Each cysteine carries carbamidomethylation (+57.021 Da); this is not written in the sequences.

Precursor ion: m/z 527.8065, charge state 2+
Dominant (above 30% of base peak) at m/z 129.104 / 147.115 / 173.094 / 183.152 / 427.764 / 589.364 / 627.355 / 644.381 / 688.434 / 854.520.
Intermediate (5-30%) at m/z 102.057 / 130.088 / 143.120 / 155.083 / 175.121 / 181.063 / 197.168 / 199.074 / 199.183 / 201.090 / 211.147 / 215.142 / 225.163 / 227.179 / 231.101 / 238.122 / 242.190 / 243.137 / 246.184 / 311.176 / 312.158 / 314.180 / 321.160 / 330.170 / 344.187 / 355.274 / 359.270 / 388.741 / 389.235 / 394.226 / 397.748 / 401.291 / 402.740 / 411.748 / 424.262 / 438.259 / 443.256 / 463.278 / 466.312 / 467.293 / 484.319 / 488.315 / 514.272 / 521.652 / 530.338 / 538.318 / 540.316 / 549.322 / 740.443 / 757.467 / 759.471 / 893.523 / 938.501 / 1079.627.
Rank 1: AEPINELLR
Conf.: 99%
PTMs: none | Elemental formula: C46H79N13O15 | Calculated mass: 1053.5819 Da | Matched intensity: 32% | Backbone bonds with an ion: 6 of 8 | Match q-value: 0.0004 | Measured neutral mass: 1053.598 Da | Residues the ladder does not order: A1-E2
Marked peaks:
  427.764 y7++
  644.381 y5
  854.520 y7
  173.094 a2
  627.355 y5-NH3
  757.467 y6
  102.057 immonium E
  201.090 b2
  740.443 y6-NH3
  175.121 y1
  401.291 y3
  530.338 y4
  314.180 y5-NH3++

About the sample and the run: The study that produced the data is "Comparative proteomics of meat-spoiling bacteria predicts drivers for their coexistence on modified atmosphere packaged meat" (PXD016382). Recorded for this sample: material: bacterial cells; medium: meat simulation medium; time: exponential growth phase. Proteolytic enzyme: trypsin. Fragment spectra were generated by HCD and measured on Q Exactive HF-X.